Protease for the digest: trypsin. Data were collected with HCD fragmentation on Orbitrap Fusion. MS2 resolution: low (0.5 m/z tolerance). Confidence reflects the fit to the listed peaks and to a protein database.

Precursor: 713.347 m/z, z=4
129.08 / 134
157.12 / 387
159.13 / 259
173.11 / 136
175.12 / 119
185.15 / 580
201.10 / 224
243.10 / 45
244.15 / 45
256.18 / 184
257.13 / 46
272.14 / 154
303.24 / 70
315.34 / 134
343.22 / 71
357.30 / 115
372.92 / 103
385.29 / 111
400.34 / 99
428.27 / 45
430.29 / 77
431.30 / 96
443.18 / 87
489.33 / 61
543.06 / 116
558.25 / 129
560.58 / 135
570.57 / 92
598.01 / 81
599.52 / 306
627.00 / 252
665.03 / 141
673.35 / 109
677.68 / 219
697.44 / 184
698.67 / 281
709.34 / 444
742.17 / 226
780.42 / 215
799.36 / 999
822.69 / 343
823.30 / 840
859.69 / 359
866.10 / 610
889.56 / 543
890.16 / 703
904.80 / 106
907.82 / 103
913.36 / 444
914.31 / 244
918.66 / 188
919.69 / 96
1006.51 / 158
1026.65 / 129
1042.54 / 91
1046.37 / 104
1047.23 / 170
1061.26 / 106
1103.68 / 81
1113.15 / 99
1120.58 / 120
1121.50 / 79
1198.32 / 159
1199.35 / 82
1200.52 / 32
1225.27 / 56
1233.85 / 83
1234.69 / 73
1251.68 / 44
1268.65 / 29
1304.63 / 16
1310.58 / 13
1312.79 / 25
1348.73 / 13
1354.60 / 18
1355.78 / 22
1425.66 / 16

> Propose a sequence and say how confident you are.
LAAEAGNMTRPPTDASFNFDANKQQR
Conf.: 0.99
Other contenders: none in contention

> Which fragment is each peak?
a2 or y1-H2O 157.12 | y1 175.12 | b2 185.15 | b3 256.18 | y2 303.24 | a4 357.30 | y6(2+) 372.92 | b4 385.29 | a5 428.27 | y3 431.30 | y17(3+) 665.03 | y5 673.35 | y18(3+) 698.67 | y19(3+) 742.17 | y20(3+) 780.42 | y21(3+) 799.36 | y22(3+) 822.69 | y7 859.69 | b17(2+) or y23(3+) 866.10 | y24(3+) 889.56 | y25(3+) 913.36 | y16(2+) 918.66 | y8 1006.51 | y18(2+) 1047.23 | y19-H2O(2+) or y9-NH3 1103.68 | y9 1120.58 | y9+i 1121.50 | y21(2+) 1198.32 | y22(2+) 1233.85 | b13 1310.58 | y11 1354.60

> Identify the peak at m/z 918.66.
m/z 918.66 is labelled y16(2+), which refers to the last 16 residues (PPTDASFNFDANKQQR), charge 2+.